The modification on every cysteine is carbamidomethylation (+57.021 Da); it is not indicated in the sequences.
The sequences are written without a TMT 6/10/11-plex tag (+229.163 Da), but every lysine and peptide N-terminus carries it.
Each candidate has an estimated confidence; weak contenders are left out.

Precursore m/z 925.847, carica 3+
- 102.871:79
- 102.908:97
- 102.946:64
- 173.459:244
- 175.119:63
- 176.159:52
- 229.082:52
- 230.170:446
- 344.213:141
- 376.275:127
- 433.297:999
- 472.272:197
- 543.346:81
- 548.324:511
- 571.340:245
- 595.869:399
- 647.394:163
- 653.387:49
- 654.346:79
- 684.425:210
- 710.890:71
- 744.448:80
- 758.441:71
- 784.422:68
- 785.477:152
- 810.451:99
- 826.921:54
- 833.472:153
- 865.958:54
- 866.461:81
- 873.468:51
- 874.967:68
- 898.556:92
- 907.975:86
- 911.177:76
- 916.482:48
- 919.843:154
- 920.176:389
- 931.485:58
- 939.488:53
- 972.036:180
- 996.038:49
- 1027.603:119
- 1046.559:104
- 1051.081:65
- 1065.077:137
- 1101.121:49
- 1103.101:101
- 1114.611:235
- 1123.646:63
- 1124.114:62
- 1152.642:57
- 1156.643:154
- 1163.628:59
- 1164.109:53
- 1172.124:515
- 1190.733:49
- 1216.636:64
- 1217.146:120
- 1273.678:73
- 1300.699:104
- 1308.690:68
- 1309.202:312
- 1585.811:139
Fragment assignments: 376.275 [y1 +K] | 433.297 [y2 +G] | 548.324 [y3 +N[Deamidated]] | 647.394 [y4 +V] | 833.472 [y5 +W] | 1190.733 [y6 +K] | 595.869 [y6^2+] | 653.387 [y7^2+ +D] | 810.451 [y9^2+ +WQ] | 874.967 [y10^2+ +E] | 939.488 [y11^2+ +E] | 996.038 [y12^2+ +L] | 1046.559 [y13^2+ +T] | 1103.101 [y14^2+ +L] | 1152.642 [y15^2+ +V] | 344.213 [b1 +N] | 472.272 [b2 +Q] | 571.340 [b3 +V] | 684.425 [b4 +L] | 785.477 [b5 +T] | 898.556 [b6 +L] | 1027.603 [b7 +E] | 1156.643 [b8 +E] | 1585.811 [b11 +WQD] | 972.036 [b12^2+ +K] | 1065.077 [b13^2+ +W] | 1114.611 [b14^2+ +V] | 1172.124 [b15^2+ +N[Deamidated]] | 866.461 [y10-NH3^2+] | 543.346 [a3] | 919.843 [p-H2O^3+] | 920.176 [p-NH3^3+] | 758.441 [DKWV internal] | 230.170 [cleaved tag]
Ranking: {"NQVLTLEEWQDKWVN[Deamidated]GK": "99%"}
Chemical formula: C118[13C]12H202N27[15N]3O36; Explained intensity: 73%; Protein match: Thiopurine S-methyltransferase (TPMT, P51580); Species: Homo sapiens; Neutral mass: 2774.519 Da; Order not fixed by the main ion series: W9-Q10

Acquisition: The sample material stems from Homo sapiens. Sample conditions: material: sperm from semen; clinical group: normal. The digestion used trypsin. Instrument: Orbitrap Fusion (fragmentation by HCD).